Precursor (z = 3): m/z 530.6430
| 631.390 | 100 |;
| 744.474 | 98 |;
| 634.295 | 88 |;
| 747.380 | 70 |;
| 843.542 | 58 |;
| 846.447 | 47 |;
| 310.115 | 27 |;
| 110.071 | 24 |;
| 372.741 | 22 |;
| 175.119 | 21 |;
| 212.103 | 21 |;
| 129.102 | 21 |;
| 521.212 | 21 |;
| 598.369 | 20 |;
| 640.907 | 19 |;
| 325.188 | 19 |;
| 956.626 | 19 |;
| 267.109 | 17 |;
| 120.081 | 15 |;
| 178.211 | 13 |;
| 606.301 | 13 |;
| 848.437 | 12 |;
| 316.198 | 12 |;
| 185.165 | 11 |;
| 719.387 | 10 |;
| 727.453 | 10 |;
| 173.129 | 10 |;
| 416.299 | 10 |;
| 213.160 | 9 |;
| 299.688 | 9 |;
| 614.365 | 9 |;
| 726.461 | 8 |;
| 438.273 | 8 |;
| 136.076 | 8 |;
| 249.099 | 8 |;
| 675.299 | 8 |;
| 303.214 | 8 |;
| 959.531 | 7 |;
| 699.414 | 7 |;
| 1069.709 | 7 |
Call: [Acetyl]-EHPN[Deamidated]LLVLTNIKR, 0.85
Theoretical neutral mass: 1588.8937 Da
Precursor mass error: +8.5 ppm
Explained intensity: 46%
Backbone bonds with an ion: 8 of 12
Residues the ladder does not order: E1-N4, T9-N10
Fragment annotation:
mz,ion
631.390,y5
744.474,y6
843.542,y7
110.071,immonium H
372.741,y6^2+
175.119,y1
956.626,y8
316.198,y5^2+
185.165,int. LV-CO
727.453,y6-NH3
416.299,y3
213.160,int. LV
614.365,y5-NH3
726.461,y6-H2O
303.214,y2
1069.709,y9

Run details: Sample origin: Borreliella burgdorferi. Sample conditions: run type: fraction series; strain: B31-5A4; extract: total proteome, high pH reversed-phase fractionation; fraction: fraction 13.